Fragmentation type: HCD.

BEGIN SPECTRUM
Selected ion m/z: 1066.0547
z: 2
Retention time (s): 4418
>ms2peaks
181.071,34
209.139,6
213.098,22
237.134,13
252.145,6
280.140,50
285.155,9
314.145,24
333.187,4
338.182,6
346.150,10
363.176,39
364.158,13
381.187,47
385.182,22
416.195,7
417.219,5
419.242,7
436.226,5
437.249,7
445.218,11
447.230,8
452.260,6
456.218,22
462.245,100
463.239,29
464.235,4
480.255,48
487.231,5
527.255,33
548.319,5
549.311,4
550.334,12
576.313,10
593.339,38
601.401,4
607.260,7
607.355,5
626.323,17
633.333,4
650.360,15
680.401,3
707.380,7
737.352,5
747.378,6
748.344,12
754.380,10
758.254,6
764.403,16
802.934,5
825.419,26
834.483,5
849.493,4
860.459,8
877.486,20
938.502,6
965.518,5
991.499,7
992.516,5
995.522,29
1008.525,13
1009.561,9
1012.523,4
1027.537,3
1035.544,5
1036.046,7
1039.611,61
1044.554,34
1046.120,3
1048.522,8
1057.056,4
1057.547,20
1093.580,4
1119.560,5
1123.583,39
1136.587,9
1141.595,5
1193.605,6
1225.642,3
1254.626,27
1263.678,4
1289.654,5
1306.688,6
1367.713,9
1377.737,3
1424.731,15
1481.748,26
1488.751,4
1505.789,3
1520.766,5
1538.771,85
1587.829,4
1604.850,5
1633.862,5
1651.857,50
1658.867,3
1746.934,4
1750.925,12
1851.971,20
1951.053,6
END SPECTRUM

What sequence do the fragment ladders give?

The uncharged mass of the precursor at m/z 1066.0547 (2+) is 2130.095 Da.

The y series goes from the C-terminus, and its starting value is water plus a proton (19.018):
y2 213.098: +194.080 = a gap that may be G + H (this step gives no order)
y3 314.145: +101.047 = T
y4 385.182: +71.037 = A
y5 456.218: +71.036 = A
y6 527.255: +71.037 = A
y7 626.323: +99.068 = V
y8 754.380: +128.057 = Q
y9 825.419: +71.039 = A
y10 938.502: +113.083 = L/I
y11 995.522: +57.020 = G
y? 1123.583: +128.061 = a gap that may be Q, or A + G (this step gives no order)
y? 1254.626: +131.043 = M
y? 1367.713: +113.087 = L/I
y? 1424.731: +57.018 = G
y? 1481.748: +57.017 = G
y? 1538.771: +57.023 = G
y? 1651.857: +113.086 = L/I
y? 1750.925: +99.068 = V
y? 1851.971: +101.046 = T
y? 1951.053: +99.082 = V
What is left from the last y ion to MH+: 180.05 = H with the terminal +43.01

For the b series, read from the N-terminus and start from a proton (1.007):
b1 181.071: +180.064 = H with the terminal +43.01
b2 280.140: +99.069 = V
b3 381.187: +101.047 = T
b4 480.255: +99.068 = V
b5 593.339: +113.084 = L/I
b6 650.360: +57.021 = G
b7 707.380: +57.020 = G
b8 764.403: +57.023 = G
b9 877.486: +113.083 = L/I
b10 1008.525: +131.039 = M
b? 1136.587: +128.062 = a gap that may be Q, or A + G (this step gives no order)
b? 1193.605: +57.018 = G
b? 1306.688: +113.083 = L/I
b? 1377.737: +71.049 = A
b? 1505.789: +128.052 = Q
b? 1604.850: +99.061 = V
b? 1746.934: +142.084 = perhaps A + A

The steps fix (+43.01)-HVTVLGGGLM(128.062 Da)GLAQVAAAT(194.080 Da), where a mass stands for residues that they leave open. Mass does not tell L from I, so L stands for either.

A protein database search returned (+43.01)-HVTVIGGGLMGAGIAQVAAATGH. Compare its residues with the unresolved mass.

128.062: GA, 128.059 by calculation
194.080: GH, 194.080 by calculation
Calculated mass 2130.100 Da; observed 2130.095 Da.

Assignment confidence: 99%
Fragment annotation:
b1 181.071
y2 213.098
a2 252.145
b2 280.140
internal IGGG 285.155
y3 314.145
b3-H2O 363.176
b3 381.187
y4 385.182
a4 452.260
y5 456.218
b4-H2O 462.245
b4 480.255
y6 527.255
b5 593.339
y7 626.323
b6 650.360
b7 707.380
y8-NH3 737.352
y8 754.380
b8 764.403
b17^2 802.934
y9 825.419
a9 849.493
b9 877.486
y10 938.502
y11 995.522
b10 1008.525
p-H2O^2 1057.056
p-NH3^2 1057.547
y13 1123.583
b12 1136.587
b13 1193.605
y14 1254.626
b14 1306.688
y15 1367.713
b15 1377.737
y16 1424.731
y17 1481.748
b16-NH3 1488.751
b16 1505.789
y18-H2O 1520.766
y18 1538.771
b17-NH3 1587.829
b17 1604.850
y19 1651.857
b18-NH3 1658.867
b19 1746.934
y20 1750.925
y21 1851.971
y22 1951.053